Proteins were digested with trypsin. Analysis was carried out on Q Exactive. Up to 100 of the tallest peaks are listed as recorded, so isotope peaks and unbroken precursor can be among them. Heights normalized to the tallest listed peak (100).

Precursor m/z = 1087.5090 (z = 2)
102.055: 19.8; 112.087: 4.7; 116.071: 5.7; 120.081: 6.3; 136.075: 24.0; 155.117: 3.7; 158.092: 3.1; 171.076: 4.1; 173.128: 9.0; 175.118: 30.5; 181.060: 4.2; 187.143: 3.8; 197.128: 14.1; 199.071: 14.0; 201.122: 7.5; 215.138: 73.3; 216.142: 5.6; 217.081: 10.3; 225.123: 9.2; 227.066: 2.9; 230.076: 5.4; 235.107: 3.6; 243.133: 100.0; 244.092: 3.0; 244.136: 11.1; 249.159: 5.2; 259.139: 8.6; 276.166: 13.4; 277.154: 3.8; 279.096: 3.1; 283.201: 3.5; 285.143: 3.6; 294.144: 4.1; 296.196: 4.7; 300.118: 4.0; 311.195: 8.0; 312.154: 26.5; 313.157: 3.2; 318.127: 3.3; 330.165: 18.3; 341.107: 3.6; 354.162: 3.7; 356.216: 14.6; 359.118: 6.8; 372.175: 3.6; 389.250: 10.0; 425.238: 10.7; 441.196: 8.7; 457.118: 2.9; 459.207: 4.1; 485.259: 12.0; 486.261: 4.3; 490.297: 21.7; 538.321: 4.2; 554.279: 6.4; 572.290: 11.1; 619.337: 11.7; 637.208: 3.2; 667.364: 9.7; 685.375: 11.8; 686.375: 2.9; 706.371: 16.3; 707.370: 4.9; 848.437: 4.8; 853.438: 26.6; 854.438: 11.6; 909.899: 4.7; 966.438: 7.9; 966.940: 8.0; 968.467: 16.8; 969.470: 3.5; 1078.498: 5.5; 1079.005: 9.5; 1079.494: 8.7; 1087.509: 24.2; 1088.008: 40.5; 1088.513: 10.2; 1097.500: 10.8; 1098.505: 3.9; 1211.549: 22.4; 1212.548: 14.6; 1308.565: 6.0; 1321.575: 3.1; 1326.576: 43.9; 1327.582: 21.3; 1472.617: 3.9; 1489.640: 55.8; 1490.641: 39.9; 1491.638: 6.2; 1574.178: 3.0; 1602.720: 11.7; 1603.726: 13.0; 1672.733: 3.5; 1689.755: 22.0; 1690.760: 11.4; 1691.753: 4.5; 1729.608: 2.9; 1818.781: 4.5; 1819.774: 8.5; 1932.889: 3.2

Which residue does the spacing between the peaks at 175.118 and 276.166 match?
The spacing comes out at 101.048. That corresponds to threonine (T), residue mass 101.048.

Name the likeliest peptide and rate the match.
{"LEIESLYDNEDFSETLTR": "99%"}

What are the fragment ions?
b2 = 243.13; a2 = 215.14; y12 = 1489.64; y11 = 1326.58; parent 2+ iso1 = 1088.01; y12 iso1 = 1490.64; y1 = 175.12; y7 = 853.44; int IES-H2O = 312.15; parent 2+ = 1087.51; imm. Y = 136.08; y10 = 1211.55; y14 = 1689.76; y4 = 490.30; y11 iso1 = 1327.58; imm. E = 102.06; int IES = 330.17; y8 = 968.47; y6 = 706.37; b3 = 356.22; y10 iso1 = 1212.55; int ES-H2O = 199.07; y2 = 276.17; y13 iso1 = 1603.73; b4 = 485.26; b6 = 685.38; y5 = 619.34; y13 = 1602.72; y7 iso1 = 854.44; y14 iso1 = 1690.76; b5 = 572.29; b2 iso1 = 244.14; y9 = 1097.50; int ES = 217.08; parent 2+ iso2 = 1088.51; y3 = 389.25; b6-H2O = 667.36; parent-H2O 2+ iso1 = 1079.01; b2-H2O = 225.12; int SL-CO = 173.13; y2-NH3 = 259.14; y15 iso1 = 1819.77; y16 2+ iso1 = 966.94; y16 2+ = 966.44; int SL = 201.12; int DNE = 359.12; b5-H2O = 554.28; imm. F = 120.08; y12 iso2 = 1491.64; y11-H2O = 1308.57; a2 iso1 = 216.14; parent-H2O 2+ = 1078.50; int DN = 230.08; int LY-CO = 249.16; y6 iso1 = 707.37; b7 = 848.44; imm. R-NH3 = 112.09; y15 2+ = 909.90; y14 iso2 = 1691.75; y15 = 1818.78; b4 iso1 = 486.26; int EIES = 459.21; int SET-H2O = 300.12; y9 iso1 = 1098.51; y12-NH3 = 1472.62; int LY = 277.15; int EIE-H2O = 354.16; int DNE-H2O = 341.11; int EIE = 372.18; int FS = 235.11; y8 iso1 = 969.47; y14-NH3 = 1672.73; int SET = 318.13; int IES-H2O iso1 = 313.16; b11 = 1321.58; y1-NH3 = 158.09; int YD = 279.10; int NE = 244.09; b6 iso1 = 686.38

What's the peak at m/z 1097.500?
Peak at m/z 1097.500, assigned y9: the last 9 residues (EDFSETLTR), charge 1+.

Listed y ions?
y1, y2, y3, y4, y5, y6, y7, y8, y9, y10, y11, y12, y13, y14, y15 and y16.

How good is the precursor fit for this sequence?
The theoretical value, m/z 1087.5104, yields a relative error of -1.3 ppm.

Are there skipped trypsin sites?
Count: 0.